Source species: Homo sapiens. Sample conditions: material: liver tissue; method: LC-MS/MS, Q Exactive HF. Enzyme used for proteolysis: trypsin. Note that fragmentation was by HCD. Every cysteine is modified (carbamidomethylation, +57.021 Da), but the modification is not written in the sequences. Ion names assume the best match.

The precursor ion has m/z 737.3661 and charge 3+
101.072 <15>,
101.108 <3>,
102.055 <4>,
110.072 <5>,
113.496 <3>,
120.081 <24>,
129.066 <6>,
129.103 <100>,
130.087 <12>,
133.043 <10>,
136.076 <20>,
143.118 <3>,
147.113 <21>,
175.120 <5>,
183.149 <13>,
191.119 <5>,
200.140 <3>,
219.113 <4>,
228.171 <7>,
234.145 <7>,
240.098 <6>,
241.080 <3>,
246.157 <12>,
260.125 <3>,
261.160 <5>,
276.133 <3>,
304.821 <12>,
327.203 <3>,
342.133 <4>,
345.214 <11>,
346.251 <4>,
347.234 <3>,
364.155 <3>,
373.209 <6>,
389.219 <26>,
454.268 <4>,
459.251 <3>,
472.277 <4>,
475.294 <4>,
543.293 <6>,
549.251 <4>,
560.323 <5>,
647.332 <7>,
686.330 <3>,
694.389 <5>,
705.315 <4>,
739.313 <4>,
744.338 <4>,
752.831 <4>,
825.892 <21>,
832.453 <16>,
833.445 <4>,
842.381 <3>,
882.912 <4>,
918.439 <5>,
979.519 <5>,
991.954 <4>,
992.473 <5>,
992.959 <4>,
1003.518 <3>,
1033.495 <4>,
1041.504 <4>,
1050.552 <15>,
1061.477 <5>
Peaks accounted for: 101.108 -> a1, 102.055 -> imm(E), 120.081 -> imm(F), 129.103 -> y1-H2O, 130.087 -> y1-NH3, 133.043 -> imm(C(cam)), 147.113 -> y1, 228.171 -> b2, 276.133 -> internal-AFG, 342.133 -> internal-PED, 346.251 -> y3, 543.293 -> b5-NH3, 560.323 -> b5, 647.332 -> y6, 825.892 -> y15++, 832.453 -> y8, 882.912 -> y16++, 918.439 -> y17++, 979.519 -> y9, 991.954 -> y18++, 1041.504 -> y19++, 1050.552 -> y10, 1061.477 -> b9
Sequence: KVFANPEDCVAFGKGEN[Deamidated]AKK
Conf.: very strong
Matched intensity: 54% | Backbone bonds with an ion: 12 of 19 | Taxon: Homo sapiens | Observed mass: 2209.076 Da | Order not fixed by the main ion series: P6-C9, G13-K14, G15-N17, A18-K19